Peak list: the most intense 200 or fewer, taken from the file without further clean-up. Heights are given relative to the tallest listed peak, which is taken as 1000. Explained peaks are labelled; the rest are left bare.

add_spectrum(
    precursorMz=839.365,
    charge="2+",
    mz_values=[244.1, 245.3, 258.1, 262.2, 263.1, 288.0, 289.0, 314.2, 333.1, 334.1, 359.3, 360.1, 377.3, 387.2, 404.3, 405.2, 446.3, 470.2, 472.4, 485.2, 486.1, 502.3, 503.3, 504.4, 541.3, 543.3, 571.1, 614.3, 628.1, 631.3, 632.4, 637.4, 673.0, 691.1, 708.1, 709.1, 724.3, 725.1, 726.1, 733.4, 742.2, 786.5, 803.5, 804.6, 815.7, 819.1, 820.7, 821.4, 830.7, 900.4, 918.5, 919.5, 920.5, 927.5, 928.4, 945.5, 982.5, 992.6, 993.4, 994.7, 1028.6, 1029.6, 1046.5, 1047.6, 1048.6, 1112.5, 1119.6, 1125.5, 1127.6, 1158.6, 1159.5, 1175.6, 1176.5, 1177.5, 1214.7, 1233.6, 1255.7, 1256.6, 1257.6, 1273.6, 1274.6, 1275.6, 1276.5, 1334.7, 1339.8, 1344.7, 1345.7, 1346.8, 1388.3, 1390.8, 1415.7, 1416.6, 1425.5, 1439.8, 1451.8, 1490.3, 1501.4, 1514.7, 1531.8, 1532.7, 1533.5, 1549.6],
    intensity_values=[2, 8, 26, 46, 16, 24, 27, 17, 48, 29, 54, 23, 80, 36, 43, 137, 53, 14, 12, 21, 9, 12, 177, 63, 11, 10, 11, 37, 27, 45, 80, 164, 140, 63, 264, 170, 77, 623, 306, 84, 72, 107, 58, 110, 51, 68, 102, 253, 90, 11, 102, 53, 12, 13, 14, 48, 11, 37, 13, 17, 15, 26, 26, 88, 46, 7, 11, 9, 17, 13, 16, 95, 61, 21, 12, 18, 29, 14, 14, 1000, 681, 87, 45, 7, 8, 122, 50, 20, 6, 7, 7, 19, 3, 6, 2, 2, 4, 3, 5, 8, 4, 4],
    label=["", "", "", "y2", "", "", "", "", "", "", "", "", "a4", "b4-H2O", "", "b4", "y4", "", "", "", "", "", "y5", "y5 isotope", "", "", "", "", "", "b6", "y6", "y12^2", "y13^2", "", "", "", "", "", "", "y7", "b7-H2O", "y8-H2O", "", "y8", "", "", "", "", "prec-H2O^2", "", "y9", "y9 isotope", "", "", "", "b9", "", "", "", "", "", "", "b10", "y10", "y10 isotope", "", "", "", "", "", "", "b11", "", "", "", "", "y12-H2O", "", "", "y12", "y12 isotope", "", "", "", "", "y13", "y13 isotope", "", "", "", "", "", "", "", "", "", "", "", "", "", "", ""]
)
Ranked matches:
1) FN(deam)AAPEENATEGPSDK, 0.95
Modified residues: deamidation on N2; Chemical formula: C70H104N18O30; Monoisotopic mass: 1676.7166 Da; Share of listed intensity explained: 55%; Cleavages seen: 10 of 15; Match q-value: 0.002; From protein: Transcription regulatory protein SNF12 (SNF12, P53628); Measured neutral mass: 1676.715 Da

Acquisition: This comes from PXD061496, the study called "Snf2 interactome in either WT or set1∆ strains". In terms of species, the sample is from Saccharomyces cerevisiae. Recorded for this sample: material: Snf2-GFP affinity purification; extract: GFP nanobody pull-down, in-gel trypsin digest. The enzyme used for digestion was trypsin. Tandem mass spectra were obtained on Orbitrap Fusion. Fragments were measured at unit resolution, so match them within 0.5 m/z.